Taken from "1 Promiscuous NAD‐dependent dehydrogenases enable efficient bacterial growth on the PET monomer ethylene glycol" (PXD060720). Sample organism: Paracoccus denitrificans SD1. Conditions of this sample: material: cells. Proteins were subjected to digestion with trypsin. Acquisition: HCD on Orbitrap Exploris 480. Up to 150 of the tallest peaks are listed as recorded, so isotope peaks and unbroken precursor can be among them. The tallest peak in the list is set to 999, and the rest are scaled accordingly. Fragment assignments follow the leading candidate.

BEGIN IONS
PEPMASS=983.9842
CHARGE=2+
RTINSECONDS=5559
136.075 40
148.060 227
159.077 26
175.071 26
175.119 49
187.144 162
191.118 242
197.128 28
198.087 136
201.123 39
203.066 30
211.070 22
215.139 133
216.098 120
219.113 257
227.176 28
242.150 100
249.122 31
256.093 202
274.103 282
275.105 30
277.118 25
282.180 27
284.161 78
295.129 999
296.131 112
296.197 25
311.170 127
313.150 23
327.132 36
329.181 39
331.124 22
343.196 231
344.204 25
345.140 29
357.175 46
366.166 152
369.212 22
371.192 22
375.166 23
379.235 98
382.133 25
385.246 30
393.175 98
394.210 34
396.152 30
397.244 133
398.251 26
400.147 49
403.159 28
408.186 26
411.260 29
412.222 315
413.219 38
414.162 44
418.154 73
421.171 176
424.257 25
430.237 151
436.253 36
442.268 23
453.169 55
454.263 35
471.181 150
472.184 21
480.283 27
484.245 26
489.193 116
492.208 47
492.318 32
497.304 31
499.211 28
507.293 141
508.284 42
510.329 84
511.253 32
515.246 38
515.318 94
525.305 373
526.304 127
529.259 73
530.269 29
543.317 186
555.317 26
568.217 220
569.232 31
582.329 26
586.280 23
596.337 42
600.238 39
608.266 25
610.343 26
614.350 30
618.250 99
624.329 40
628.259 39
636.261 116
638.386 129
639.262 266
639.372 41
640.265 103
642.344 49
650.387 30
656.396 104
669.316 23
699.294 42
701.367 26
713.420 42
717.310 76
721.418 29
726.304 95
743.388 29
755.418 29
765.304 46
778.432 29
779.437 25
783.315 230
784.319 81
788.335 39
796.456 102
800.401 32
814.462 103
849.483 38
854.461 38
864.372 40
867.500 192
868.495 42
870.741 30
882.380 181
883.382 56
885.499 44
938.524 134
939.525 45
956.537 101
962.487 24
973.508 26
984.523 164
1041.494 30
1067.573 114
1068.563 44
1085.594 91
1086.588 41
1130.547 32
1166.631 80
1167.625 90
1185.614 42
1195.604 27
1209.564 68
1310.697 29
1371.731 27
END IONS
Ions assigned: y1 +E (148.060), y2 +F (295.129), y3 +A (366.166), y5 +N(deam)S (568.217), y6 +A (639.262), y7 +S (726.304), y8 +G (783.315), y9 +V (882.380), b2 +TL (215.139), b3 +Q (343.196), b4 +S (430.237), b5 +I (543.317), b6 +L (656.396), b7 +G (713.420), b8 +T (814.462), b9 +A (885.499), b10 +A (956.537), b11 +E (1085.594), y2-H2O (277.118), y8-H2O (765.304), y9-H2O (864.372), b2-H2O (197.128), b4-H2O (412.222), b5-H2O (525.305), b6-H2O (638.386), b6-NH3 (639.372), b8-H2O (796.456), b9-H2O (867.500), b10-H2O (938.524), b11-H2O (1067.573), b11-NH3 (1068.563), b12-H2O (1166.631), b12-NH3 (1167.625), b14-H2O (1310.697), a2 (187.144), a5 (515.318), internal GT (159.077), internal N(deam)S-CO (175.071), internal AF-CO (191.118), internal QS-H2O (198.087), internal SI (201.123), internal N(deam)S (203.066), internal QS (216.098), internal AF (219.113), internal IL (227.176), internal LQ (242.150), internal SAN(deam)-H2O (256.093), internal SAN(deam) (274.103), internal LQS-H2O (311.170), internal LQS (329.181), internal GSAN(deam) (331.124), internal AN(deam)SA (345.140), internal AEVG (357.175), internal AAEV (371.192), internal ILGT (385.246), internal N(deam)SAF (421.171), internal LQSI (442.268), internal SAN(deam) isotope (275.105), y2 isotope (296.131), b5-H2O isotope (526.304), y6 isotope (640.265), y8 isotope (784.319), y9 isotope (883.382), b10-H2O isotope (939.525), b11 isotope (1086.588)
Plausible peptides:
- TLQSILGTAAEVGSAN(deam)SAFE (confidence 95%)
Molecular formula: C84H135N21O33
Calculated mass: 1965.9531 Da
Bond coverage: 17 of 19
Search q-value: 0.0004
From protein: Polysaccharide export protein (Pden_1559, A1B2B5)
Position in protein: 373-392
Species: Paracoccus denitrificans
Neutral mass: 1965.954 Da
Residues whose order the peaks leave open: T1-L2, N16-S17